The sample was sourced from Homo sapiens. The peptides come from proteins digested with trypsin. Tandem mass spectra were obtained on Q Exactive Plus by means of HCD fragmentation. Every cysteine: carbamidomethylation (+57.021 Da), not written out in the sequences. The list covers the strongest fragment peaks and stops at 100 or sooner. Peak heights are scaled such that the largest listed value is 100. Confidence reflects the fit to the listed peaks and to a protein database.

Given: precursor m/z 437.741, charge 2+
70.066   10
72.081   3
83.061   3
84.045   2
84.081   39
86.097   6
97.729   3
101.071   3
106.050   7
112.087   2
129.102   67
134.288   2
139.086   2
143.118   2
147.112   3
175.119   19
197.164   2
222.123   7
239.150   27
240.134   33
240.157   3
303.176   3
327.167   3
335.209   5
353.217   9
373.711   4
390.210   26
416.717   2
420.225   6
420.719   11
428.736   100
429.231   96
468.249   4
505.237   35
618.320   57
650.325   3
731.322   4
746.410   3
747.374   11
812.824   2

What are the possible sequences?
#1 QKLDSQR, probability 99%

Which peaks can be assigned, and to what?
{"Imm-Q-17": 84.045, "Imm-K-17": 84.081, "Imm-L/I": 86.097, "a1": 101.071, "Imm-R-17": 112.087, "y1": 175.119, "b2-18": 239.150, "b2-17": 240.134, "y2": 303.176, "b3-17": 353.217, "y6^2": 373.711, "y3": 390.210, "prec-18^2": 428.736, "prec-17^2": 429.231, "b4-17": 468.249, "y4": 505.237, "y5": 618.320, "y6": 746.410}